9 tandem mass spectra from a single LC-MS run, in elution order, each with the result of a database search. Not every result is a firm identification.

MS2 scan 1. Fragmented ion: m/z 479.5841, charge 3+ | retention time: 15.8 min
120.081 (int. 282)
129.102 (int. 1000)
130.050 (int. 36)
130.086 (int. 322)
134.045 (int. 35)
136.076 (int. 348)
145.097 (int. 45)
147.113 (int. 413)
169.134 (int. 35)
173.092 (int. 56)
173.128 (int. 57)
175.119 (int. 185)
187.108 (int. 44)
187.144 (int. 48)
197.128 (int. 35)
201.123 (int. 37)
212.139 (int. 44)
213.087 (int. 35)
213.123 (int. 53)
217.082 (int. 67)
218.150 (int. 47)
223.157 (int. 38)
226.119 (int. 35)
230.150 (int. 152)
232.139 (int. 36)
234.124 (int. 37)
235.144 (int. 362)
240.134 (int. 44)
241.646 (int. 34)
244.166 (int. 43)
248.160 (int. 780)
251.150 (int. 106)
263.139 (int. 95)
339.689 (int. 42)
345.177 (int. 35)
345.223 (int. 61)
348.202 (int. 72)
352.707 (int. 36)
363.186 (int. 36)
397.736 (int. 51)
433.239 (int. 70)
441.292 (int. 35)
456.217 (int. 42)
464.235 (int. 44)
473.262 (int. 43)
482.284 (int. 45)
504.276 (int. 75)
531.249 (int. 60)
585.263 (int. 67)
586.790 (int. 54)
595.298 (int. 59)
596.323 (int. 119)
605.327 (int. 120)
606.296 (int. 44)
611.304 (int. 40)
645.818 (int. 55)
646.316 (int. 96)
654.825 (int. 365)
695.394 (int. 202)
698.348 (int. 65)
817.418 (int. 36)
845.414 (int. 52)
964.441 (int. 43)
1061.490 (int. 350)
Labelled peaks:
- 129.102: y(1)-H2O+
- 248.160: y(2)+
- 147.113: y(1)+
- 654.825: y(11)++
- 130.086: y(1)-NH3+
- 120.081: immonium F
- 230.150: y(2)-H2O+
- 646.316: y(11)-NH3++
- 217.082: int TD
- 585.263: int PSRDE
- 698.348: int PSRDEL
- 595.298: b(10)++
- 173.092: y(3)-H2O++
- 645.818: b(11)++
- 606.296: y(10)++
- 464.235: y(4)+
- 456.217: int PSRD
- 611.304: y(5)+
- 363.186: y(3)+
- 345.177: y(3)-H2O+
Top candidate: KPSRDELFTDTK
Confidence in the match: confident, 99%
Modifications: none
Explained intensity: 54%
Protein match: Carnitine O-palmitoyltransferase 2, mitochondrial (Cpt2, P52825)
Specificity: one end was not made by the enzyme

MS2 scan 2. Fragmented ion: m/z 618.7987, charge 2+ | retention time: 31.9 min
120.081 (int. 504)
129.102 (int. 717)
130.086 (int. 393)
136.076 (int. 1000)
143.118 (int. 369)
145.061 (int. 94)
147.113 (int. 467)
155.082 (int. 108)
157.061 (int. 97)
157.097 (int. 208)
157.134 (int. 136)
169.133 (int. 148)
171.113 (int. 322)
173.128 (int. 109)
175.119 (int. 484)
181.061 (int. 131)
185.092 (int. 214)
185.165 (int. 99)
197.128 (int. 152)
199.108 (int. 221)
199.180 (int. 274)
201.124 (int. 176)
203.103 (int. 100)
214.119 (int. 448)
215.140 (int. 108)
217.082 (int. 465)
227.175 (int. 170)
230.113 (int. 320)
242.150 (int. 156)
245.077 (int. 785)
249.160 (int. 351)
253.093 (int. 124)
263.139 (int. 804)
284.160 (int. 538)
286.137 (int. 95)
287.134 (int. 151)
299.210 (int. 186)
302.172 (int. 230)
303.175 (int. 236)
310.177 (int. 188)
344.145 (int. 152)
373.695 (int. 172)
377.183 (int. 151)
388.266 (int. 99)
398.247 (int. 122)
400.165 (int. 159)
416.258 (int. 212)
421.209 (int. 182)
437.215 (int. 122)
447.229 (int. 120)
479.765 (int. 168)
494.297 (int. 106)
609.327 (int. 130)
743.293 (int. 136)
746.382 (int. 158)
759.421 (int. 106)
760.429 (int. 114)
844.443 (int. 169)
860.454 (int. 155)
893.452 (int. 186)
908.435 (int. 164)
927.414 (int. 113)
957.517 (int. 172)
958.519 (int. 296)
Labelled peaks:
- 136.076: immonium Y
- 245.077: b(2)+
- 129.102: y(1)-H2O+
- 120.081: immonium F
- 147.113: y(1)+
- 217.082: a(2)+
- 130.086: y(1)-NH3+
- 310.177: y(2)+
- 893.452: y(7)+
- 373.695: y(6)++
- 400.165: int FHD
- 746.382: y(6)+
- 344.145: b(3)+
- 743.293: b(6)+
- 609.327: y(5)+
- 437.215: int HDIA
- 447.229: y(7)++
- 927.414: b(8)+
- 494.297: y(4)+
Top candidate: DEVFHDIAYK
Confidence in the match: confident, 99%
Modifications: none
Explained intensity: 39%
Protein match: Electrogenic sodium bicarbonate cotransporter 1 (Slc4a4, O88343)
Specificity: one end was not made by the enzyme

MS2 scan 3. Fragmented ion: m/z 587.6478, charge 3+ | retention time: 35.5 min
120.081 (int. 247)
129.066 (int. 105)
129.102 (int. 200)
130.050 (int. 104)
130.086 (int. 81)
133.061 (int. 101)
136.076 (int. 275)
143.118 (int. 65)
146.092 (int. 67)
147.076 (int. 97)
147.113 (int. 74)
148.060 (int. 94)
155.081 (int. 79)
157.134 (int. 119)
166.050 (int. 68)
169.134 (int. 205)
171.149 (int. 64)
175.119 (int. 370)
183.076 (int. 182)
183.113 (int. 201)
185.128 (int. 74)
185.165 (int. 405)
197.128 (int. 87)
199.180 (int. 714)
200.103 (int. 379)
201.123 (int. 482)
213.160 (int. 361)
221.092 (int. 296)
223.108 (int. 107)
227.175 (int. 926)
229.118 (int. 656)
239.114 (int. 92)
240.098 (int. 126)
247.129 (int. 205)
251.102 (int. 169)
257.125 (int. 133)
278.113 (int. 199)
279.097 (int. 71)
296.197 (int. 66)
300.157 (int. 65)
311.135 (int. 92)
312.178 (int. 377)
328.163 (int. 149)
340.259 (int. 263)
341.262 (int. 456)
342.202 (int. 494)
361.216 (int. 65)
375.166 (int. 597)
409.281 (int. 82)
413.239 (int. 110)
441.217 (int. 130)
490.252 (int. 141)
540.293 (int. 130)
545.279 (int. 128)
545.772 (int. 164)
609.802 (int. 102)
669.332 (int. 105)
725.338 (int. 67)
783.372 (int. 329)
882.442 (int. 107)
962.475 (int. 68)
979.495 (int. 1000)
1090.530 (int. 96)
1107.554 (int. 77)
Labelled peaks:
- 979.495: y(8)+
- 229.118: b(2)+
- 342.202: b(3)+
- 201.123: a(2)+
- 312.178: y(2)+
- 175.119: y(1)+
- 783.372: y(6)+
- 545.772: y(9)-NH3++
- 328.163: int AQQ
- 490.252: y(8)++
- 441.217: y(3)+
- 540.293: y(4)+
- 545.279: y(9)-H2O++
- 413.239: int DLIA
- 882.442: y(7)+
- 669.332: y(5)+
- 609.802: y(10)-NH3++
- 1090.530: y(9)-NH3+
- 1107.554: y(9)+
- 962.475: y(8)-NH3+
Top candidate: IDLIAQQPVNEVEHR
Confidence in the match: confident, 99%
Modifications: none
Explained intensity: 38%
Protein match: NADH dehydrogenase [ubiquinone] iron-sulfur protein 6, mitochondrial (Ndufs6, P52503)
Specificity: one end was not made by the enzyme

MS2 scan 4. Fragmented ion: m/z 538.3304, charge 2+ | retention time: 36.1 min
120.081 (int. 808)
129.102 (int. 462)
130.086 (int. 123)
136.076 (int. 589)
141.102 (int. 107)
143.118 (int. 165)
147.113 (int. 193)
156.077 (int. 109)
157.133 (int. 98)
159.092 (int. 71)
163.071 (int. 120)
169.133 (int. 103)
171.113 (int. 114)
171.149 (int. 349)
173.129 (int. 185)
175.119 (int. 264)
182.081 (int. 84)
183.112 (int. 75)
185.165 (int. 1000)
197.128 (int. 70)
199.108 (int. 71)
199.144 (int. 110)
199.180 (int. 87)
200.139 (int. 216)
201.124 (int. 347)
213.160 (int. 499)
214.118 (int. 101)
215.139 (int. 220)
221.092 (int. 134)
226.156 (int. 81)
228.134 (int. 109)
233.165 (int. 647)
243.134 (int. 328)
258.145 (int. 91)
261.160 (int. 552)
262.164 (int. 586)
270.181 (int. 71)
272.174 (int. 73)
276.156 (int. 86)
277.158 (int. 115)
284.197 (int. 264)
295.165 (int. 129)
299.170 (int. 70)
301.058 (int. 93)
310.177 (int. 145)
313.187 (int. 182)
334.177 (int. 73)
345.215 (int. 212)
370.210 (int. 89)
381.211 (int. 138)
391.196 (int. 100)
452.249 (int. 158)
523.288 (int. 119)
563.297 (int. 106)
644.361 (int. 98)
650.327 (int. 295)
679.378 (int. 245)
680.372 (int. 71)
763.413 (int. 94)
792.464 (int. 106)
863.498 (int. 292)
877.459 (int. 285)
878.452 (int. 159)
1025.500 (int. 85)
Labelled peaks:
- 185.165: a(2)+
- 136.076: immonium Y
- 213.160: b(2)+
- 129.102: y(1)-H2O+
- 863.498: y(9)+
- 284.197: b(3)+
- 679.378: y(7)+
- 147.113: y(1)+
- 313.187: int VAAA
- 452.249: y(4)+
- 310.177: y(2)+
- 381.211: y(3)+
- 130.086: y(1)-NH3+
- 523.288: y(5)+
- 228.134: int GVA
- 792.464: y(8)+
- 214.118: int AAA
- 270.181: int LGV
- 299.170: int GVAA
Top candidate: IVALGVAAAYK
Confidence in the match: confident, 99%
Modifications: none
Explained intensity: 37%
Protein match: Cytochrome c oxidase subunit 6C (Cox6c, Q9CPQ1)
Specificity: one end was not made by the enzyme

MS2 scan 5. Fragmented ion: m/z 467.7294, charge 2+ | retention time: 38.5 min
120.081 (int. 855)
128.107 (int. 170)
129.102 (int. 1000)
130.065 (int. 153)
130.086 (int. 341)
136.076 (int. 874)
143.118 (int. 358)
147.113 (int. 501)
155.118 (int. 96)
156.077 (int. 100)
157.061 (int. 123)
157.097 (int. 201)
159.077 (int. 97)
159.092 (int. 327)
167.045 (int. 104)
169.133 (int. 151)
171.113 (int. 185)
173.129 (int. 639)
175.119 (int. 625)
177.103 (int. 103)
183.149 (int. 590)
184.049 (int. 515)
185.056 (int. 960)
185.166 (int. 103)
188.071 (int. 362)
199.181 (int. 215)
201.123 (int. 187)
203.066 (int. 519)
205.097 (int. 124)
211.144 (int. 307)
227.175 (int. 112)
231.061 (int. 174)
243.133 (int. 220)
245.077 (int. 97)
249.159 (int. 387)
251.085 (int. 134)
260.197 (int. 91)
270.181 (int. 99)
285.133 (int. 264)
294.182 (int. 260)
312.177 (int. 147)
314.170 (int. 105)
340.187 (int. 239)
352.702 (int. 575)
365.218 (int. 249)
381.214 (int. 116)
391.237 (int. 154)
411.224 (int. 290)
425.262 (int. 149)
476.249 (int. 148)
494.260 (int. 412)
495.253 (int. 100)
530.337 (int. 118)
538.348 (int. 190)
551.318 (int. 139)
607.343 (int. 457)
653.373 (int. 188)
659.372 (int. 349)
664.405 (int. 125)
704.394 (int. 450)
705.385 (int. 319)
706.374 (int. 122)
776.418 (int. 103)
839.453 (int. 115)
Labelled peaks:
- 129.102: y(1)-H2O+
- 120.081: immonium F
- 352.702: y(6)++
- 203.066: a(2)+
- 147.113: y(1)+
- 607.343: y(5)+
- 704.394: y(6)+
- 494.260: y(4)+
- 130.086: y(1)-NH3+
- 411.224: int PLEA
- 294.182: y(2)+
- 365.218: y(3)+
- 340.187: int PLE
- 231.061: b(2)+
- 476.249: y(4)-H2O+
- 314.170: int LEA
Top candidate: DDPLEAFK
Confidence in the match: confident, 99%
Modifications: none
Explained intensity: 36%
Protein match: Mitochondrial import inner membrane translocase subunit TIM50 (Timm50, Q9D880)
Specificity: one end was not made by the enzyme

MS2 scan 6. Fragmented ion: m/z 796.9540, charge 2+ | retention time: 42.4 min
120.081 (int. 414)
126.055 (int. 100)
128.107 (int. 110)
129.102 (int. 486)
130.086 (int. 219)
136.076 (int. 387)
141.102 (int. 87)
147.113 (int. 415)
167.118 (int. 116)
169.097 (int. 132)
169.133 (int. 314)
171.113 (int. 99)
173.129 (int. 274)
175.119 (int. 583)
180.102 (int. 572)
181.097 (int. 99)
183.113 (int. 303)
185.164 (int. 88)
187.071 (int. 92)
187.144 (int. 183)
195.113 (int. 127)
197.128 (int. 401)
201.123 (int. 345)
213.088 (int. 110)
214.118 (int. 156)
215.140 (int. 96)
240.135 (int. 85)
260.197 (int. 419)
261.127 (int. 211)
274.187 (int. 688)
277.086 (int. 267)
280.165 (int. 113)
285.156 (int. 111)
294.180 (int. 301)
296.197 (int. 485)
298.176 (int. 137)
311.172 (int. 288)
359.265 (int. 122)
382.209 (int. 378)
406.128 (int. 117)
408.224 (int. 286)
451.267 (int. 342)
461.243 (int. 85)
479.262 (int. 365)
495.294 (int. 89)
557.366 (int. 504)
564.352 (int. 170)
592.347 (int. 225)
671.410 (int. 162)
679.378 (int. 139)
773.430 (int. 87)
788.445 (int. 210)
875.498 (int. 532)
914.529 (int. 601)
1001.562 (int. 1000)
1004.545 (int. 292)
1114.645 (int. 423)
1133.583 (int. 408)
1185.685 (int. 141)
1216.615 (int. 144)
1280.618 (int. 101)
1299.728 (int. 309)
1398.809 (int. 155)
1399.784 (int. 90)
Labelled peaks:
- 1001.562: y(9)+
- 274.187: y(2)+
- 914.529: y(8)+
- 175.119: y(1)+
- 1114.645: y(10)+
- 382.209: int PVNA
- 479.262: b(5)+
- 451.267: a(5)+
- 1299.728: y(12)+
- 294.180: b(3)+
- 311.172: int PVN
- 408.224: b(4)+
- 592.347: b(6)+
- 788.445: precursor-NH3++
- 564.352: a(6)+
- 1185.685: y(11)+
- 679.378: b(7)+
- 298.176: int ISP
- 195.113: b(2)+
- 167.118: a(2)+
- 280.165: int ISP-H2O
- 285.156: int VNA
- 495.294: int PVNAI
Top candidate: PPVNAISPTVITEVR
Confidence in the match: confident, 99%
Modifications: none
Explained intensity: 42%
Protein match: Peroxisomal bifunctional enzyme (Ehhadh, Q9DBM2)
Specificity: one end was not made by the enzyme

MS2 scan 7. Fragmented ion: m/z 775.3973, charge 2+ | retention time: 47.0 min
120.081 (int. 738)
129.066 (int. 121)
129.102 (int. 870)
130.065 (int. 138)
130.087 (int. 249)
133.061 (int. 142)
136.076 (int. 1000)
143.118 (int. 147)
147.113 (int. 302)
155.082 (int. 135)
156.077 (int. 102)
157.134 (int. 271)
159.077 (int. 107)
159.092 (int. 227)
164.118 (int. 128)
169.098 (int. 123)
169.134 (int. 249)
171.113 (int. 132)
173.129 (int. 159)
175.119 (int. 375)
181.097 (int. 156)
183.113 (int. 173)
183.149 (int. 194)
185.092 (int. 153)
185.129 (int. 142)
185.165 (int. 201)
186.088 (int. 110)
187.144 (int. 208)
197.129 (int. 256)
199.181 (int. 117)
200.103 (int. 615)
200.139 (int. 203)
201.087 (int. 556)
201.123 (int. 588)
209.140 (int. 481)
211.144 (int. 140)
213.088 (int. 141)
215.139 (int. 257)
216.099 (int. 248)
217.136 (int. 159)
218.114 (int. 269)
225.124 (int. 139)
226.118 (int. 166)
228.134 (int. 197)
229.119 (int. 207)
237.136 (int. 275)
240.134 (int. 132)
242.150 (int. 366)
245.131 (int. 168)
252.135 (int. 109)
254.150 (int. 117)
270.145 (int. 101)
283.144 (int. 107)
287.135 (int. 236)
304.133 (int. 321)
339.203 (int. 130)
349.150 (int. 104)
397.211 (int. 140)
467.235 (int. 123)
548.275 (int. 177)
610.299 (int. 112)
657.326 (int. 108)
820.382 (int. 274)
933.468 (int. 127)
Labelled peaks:
- 136.076: immonium Y
- 200.103: y(2)-H2O+
- 201.123: a(2)+
- 201.087: y(2)-NH3+
- 820.382: b(7)+
- 218.114: y(2)+
- 287.135: int SQA
- 229.119: b(2)+
- 933.468: b(8)+
- 467.235: b(8)++
- 610.299: b(11)++
- 657.326: b(6)+
- 349.150: int ANY
Top candidate: DLDKANYLSQALQA
Confidence in the match: leaning, 75%

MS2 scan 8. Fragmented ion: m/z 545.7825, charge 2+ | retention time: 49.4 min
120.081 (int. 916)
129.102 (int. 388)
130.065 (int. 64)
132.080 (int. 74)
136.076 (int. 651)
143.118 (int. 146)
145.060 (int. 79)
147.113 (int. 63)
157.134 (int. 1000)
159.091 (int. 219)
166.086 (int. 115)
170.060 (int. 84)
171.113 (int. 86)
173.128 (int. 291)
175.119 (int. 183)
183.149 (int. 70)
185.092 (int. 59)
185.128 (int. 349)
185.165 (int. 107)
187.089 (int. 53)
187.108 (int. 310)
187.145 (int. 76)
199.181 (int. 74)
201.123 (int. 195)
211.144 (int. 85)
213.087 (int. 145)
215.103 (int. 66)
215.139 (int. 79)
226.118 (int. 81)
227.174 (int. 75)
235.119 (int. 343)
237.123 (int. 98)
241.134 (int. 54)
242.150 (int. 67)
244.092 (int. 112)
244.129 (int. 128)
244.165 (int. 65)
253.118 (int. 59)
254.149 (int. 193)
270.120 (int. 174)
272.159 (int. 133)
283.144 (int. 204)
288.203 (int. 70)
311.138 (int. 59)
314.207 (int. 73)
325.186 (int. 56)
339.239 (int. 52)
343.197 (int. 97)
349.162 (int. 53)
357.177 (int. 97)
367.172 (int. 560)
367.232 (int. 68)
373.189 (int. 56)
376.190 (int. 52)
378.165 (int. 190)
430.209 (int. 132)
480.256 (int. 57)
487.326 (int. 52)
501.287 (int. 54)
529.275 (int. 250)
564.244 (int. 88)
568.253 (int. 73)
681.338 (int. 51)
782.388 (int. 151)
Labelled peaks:
- 157.134: a(2)+
- 120.081: immonium F
- 185.128: b(2)+
- 529.275: int VDKW
- 159.091: immonium W
- 378.165: y(3)+
- 430.209: int DKW
- 166.086: y(1)+
- 343.197: int VDK
- 564.244: y(4)+
Top candidate: ALVDKWPDF
Confidence in the match: tentative, 40%

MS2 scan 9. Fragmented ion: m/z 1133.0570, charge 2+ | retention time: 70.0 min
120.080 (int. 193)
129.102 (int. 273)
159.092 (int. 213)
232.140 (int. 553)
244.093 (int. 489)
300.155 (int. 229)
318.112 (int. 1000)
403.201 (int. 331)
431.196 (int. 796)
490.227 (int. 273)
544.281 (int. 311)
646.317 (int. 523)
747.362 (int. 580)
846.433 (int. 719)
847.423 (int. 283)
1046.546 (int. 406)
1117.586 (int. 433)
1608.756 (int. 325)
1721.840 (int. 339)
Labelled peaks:
- 318.112: b(3)+
- 431.196: b(4)+
- 846.433: y(8)+
- 747.362: y(7)+
- 232.140: y(2)+
- 646.317: y(6)+
- 1117.586: y(11)+
- 1046.546: y(10)+
- 1721.840: y(16)+
- 403.201: a(4)+
- 1608.756: y(15)+
- 544.281: b(5)+
- 490.227: y(4)+
- 120.080: immonium F
Top candidate: ADMILLDDNFASIVTGVEEGR
Confidence in the match: confident, 99%
Modifications: none
Explained intensity: 82%
Specificity: one end was not made by the enzyme

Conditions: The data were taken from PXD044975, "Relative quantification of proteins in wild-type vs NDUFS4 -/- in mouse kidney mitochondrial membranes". The origin of the sample is Mus musculus. The study examines how loss of complex I subunit NDUFS4, in a mouse model of Leigh syndrome, affects complex I structure, assembly and function. This dataset gives label-free relative quantification of proteins in kidney mitochondrial membranes from wild-type and ndufs4 knockout littermates, with repeated injections of one sample per genotype. Conditions of this sample: material: kidney mitochondrial membranes; genotype: wild type; health: healthy; time: age 4-5 weeks. Protease for the digest: trypsin. Fragmentation: HCD; instrument: Q Exactive HF.